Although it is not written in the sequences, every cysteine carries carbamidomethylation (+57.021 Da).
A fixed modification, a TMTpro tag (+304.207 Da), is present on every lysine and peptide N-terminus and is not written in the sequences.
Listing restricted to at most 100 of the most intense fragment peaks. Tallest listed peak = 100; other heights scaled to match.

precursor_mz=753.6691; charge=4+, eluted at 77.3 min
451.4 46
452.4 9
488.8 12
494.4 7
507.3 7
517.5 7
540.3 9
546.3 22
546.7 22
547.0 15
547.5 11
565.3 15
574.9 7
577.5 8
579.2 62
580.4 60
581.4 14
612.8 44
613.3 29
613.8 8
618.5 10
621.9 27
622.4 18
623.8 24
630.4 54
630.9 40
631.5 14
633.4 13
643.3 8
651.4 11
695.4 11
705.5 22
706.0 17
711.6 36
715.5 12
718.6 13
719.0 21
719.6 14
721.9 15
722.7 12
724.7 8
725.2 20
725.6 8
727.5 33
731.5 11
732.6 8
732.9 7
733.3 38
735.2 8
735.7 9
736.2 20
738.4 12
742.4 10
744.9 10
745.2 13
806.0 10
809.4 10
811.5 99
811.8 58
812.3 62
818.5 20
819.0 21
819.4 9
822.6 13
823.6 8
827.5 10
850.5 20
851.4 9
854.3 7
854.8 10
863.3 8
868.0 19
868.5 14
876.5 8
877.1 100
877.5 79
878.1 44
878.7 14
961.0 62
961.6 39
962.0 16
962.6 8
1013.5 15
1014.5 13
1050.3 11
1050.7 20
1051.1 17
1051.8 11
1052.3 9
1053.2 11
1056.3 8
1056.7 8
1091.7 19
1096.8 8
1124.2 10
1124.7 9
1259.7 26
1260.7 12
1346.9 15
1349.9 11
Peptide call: VKDMAAPGTSSVPAPTAGNAEK
Assignment confidence: confident, 99%
Other possibilities: nothing close
PTMs: only the fixed ones | Precursor mass error: -3.5 ppm | Explained intensity: 23% | Backbone bonds with an ion: 9 of 21 | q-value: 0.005 | From protein: Probable ATP-dependent RNA helicase DDX46 (DDX46, Q7L014) | Organism: Homo sapiens | Observed mass: 3010.647 Da | Order not fixed by the main ion series: V1-A5, P7-S11, P13-A14, P15-A17, A20-E21
Peak annotations: y1 at 451.4; y3 at 651.4; y5 at 822.6; y8 at 1091.7; y10 at 1259.7; y10^2 at 630.4; b5^2 at 577.5; b6^2 at 612.8; b11^2 at 827.5; b12^2 at 877.1; b14^2 at 961.0; b18^2 at 1124.2; y3-18 at 633.4; y6-17 at 876.5; b2-18 or b11-18^2 at 818.5; y1+i at 452.4; y5+i at 823.6; y10+i at 1260.7

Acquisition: The sample comes from Homo sapiens. Experimental condition: material: cultured cells; extract: OOPS interface (RNA-bound proteins); mixed conditions: mesothelioma patient-derived cell lines 7T, 8T, 13T and healthy primary control cells. The peptides result from digestion with trypsin. The instrument in this experiment was Orbitrap Fusion Lumos; ions were fragmented by CID. Fragment tolerance: 0.5 m/z.